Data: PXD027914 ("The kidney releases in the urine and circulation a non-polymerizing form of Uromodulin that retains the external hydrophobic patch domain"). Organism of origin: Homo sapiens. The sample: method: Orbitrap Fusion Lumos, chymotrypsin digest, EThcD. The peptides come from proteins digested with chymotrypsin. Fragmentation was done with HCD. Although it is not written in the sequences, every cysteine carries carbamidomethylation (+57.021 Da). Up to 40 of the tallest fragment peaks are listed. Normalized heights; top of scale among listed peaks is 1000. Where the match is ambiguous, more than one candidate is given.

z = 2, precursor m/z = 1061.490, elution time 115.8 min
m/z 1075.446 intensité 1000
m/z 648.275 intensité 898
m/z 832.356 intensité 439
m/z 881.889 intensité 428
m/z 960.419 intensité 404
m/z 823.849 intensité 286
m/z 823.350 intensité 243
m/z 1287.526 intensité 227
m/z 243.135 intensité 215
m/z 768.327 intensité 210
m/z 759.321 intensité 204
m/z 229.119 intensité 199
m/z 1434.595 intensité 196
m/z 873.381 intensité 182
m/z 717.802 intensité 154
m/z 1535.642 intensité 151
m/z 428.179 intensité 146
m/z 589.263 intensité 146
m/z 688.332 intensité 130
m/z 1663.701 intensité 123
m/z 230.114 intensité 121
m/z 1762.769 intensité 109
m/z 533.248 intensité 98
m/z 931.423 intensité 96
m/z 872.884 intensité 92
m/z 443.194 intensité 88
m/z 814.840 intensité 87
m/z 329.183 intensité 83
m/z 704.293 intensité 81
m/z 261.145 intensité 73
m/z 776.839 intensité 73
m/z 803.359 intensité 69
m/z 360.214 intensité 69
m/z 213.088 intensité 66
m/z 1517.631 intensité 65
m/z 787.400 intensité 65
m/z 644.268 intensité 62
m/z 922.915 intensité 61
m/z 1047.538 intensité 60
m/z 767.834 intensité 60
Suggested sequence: RDFNDPSQDPDFTQVVEL (99%)
PTMs: none
Calculated mass: 2120.9651 Da
Bond coverage: 11 of 17
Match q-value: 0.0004
Taxon: Homo sapiens
Peak assignments:
213.088 internal DP
229.119 internal VE
230.114 internal TQ
243.135 y2-H2O
261.145 y2
329.183 internal TQV
360.214 y3
428.179 internal DPSQ
533.248 b4
589.263 internal PDFTQ
644.268 b11++
648.275 b5
688.332 internal PDFTQV
717.802 b12++
759.321 b13-H2O++
768.327 b13++
823.350 b14-H2O++
823.849 b14-NH3++
832.356 b7
872.884 b15-H2O++
873.381 b15-NH3++
881.889 b15++
922.915 b16-NH3++
931.423 b16++
960.419 b8
1047.538 y9
1075.446 b9
1287.526 b11
1434.595 b12
1517.631 b13-H2O
1535.642 b13
1663.701 b14
1762.769 b15